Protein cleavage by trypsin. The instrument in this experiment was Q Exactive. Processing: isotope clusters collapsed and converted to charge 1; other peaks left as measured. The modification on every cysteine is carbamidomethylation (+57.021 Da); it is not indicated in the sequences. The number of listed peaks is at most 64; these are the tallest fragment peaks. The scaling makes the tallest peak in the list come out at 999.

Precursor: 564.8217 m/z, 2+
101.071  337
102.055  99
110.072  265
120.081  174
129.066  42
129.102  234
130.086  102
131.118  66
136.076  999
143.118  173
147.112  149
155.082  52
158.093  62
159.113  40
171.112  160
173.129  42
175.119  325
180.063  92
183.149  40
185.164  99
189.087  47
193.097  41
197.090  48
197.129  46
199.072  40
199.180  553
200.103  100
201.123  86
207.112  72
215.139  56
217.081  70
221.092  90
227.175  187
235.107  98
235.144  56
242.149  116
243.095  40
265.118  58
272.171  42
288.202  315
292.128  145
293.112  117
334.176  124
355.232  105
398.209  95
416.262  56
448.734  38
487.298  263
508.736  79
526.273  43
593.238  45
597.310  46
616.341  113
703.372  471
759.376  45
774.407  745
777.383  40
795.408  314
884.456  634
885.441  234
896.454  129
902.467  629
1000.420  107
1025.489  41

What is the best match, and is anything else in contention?
1. LLQASEAQLR (secure)

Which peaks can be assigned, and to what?
101.071: imm Q, 102.055: imm E, 158.093: y1-NH3, 175.119: y1, 189.087: internal SE-CO, 199.072: internal SE-H2O, 199.180: a2, 200.103: internal QA, 217.081: internal SE, 227.175: b2, 242.149: internal LQ, 288.202: y2, 355.232: b3, 416.262: y3, 487.298: y4, 616.341: y5, 703.372: y6, 774.407: y7, 884.456: y8-H2O, 885.441: y8-NH3, 902.467: y8